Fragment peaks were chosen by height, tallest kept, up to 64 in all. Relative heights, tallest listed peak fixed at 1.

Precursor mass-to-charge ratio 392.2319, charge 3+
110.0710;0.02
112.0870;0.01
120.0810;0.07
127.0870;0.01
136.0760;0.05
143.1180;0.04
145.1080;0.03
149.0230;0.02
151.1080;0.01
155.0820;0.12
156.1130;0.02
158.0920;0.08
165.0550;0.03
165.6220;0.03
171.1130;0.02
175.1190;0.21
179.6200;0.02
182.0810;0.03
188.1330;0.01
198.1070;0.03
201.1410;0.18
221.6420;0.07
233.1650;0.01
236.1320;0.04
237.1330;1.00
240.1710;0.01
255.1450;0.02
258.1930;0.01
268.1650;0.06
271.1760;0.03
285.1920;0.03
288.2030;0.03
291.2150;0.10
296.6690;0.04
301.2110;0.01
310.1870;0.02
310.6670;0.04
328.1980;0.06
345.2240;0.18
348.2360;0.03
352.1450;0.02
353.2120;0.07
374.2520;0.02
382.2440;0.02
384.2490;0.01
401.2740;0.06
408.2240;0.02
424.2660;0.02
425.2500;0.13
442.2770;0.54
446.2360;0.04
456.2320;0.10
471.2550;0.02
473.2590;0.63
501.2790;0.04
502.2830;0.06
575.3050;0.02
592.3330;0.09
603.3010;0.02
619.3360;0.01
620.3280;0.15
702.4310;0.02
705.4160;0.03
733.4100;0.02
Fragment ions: imm R-NH3 112.0870, imm F 120.0810, int(PG-CO) 127.0870, int(GL-CO) 143.1180, cleaved tag 145.1080, b(1)²⁺ 151.1080, int(PG) 155.0820, y(1)-NH3 158.0920, int(GL) 171.1130, y(1) 175.1190, b(2)²⁺ 179.6200, y(4)²⁺ 221.6420, b(3)²⁺ 237.1330, int(IPG) 268.1650, y(2)-NH3 271.1760, y(2) 288.2030, b(1) 301.2110, b(4)²⁺ 310.6670, y(3)-NH3 328.1980, y(3) 345.2240, y(4)-H2O 424.2660, y(4)-NH3 425.2500, y(4) 442.2770, b(3)-NH3 456.2320, b(3) 473.2590, a(4) 592.3330, b(4)-NH3 603.3010, b(4) 620.3280, y(6) 702.4310, a(5) 705.4160, b(5) 733.4100
Assignment: [iTRAQ4plex]-RGDFIPGLR (prob. 0.99)
Modifications: an iTRAQ 4-plex tag on the N-terminus; Calculated monoisotopic mass: 1173.6740 Da; Precursor error: -0.1 ppm; Explained intensity: 77%; Cleavages seen: 8 of 8; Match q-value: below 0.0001; Source protein: Pyruvate dehydrogenase E1 component subunit alpha, somatic form, mitochondrial (Pdha1, P35486); Protein's organism: Mus musculus

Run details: Organism(s): Mus musculus. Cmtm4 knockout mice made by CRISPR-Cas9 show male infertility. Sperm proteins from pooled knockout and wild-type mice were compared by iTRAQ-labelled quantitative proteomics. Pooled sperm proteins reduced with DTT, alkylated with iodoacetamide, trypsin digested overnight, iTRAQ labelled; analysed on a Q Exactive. Recorded for this sample: material: sperm; itraq mix: Cmtm4 knockout and wild type. The peptides come from proteins digested with trypsin. These spectra were measured on Q Exactive.